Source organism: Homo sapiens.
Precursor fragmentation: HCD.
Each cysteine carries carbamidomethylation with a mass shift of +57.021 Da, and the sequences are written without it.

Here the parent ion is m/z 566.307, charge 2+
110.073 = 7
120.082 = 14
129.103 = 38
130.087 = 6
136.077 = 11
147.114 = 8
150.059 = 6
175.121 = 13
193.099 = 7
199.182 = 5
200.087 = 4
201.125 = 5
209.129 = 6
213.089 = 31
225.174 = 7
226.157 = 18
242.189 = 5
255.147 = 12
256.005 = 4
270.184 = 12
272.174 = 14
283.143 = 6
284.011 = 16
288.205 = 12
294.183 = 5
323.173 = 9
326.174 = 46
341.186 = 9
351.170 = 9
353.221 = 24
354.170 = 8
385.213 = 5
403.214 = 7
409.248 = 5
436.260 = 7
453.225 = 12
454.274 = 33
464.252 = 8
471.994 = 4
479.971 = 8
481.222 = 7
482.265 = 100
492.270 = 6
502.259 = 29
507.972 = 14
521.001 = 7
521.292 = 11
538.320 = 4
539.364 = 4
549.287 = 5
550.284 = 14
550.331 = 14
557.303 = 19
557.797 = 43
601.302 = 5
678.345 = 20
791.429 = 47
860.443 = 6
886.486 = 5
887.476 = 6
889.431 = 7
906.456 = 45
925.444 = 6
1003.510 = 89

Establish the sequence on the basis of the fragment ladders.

A neutral mass of 1130.599 Da follows from the precursor at m/z 566.307 with charge 2+.

y series | from C-terminus | start H2O + H+ (19.018):
y1 175.121: +156.103 = R
y2 272.174: +97.053 = P
y3 403.214: +131.040 = M
y4 550.284: +147.070 = F
y5 678.345: +128.061 = Q
y6 791.429: +113.084 = L/I
y7 906.456: +115.027 = D
y8 1003.510: +97.054 = P
Step from the last y ion to MH+: 128.10 = K

b series, N-terminal end first, starting from the mass of a proton (1.007):
b2 226.157: +225.150 = possibly K + P
b3 341.186: +115.029 = D
b4 454.274: +113.088 = L/I
b 860.443: +406.169 = an open gap
What is left from the last b ion to MH+ less water: 253.15 = possibly P + R

This spectrum was matched to KPDLQFMPR, which has a computed mass of 1130.591 Da. The steps do not tell L from I, so the letters chosen there are not shown by the ladders.

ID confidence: near certain
Ion assignments: 120.08 = imm F, 175.12 = y1, 209.13 = b2-NH3, 213.09 = internal-PD, 226.16 = b2, 255.15 = y2-NH3, 272.17 = y2, 323.17 = b3-H2O, 326.17 = internal-PDL, 341.19 = b3, 403.21 = y3, 436.26 = b4-H2O, 454.27 = b4, 502.26 = y8++, 550.28 = y4, 557.30 = precursor-H2O++, 557.80 = precursor-NH3++, 601.30 = internal-PDLQF, 678.35 = y5, 791.43 = y6, 860.44 = b7, 889.43 = y7-NH3, 906.46 = y7, 1003.51 = y8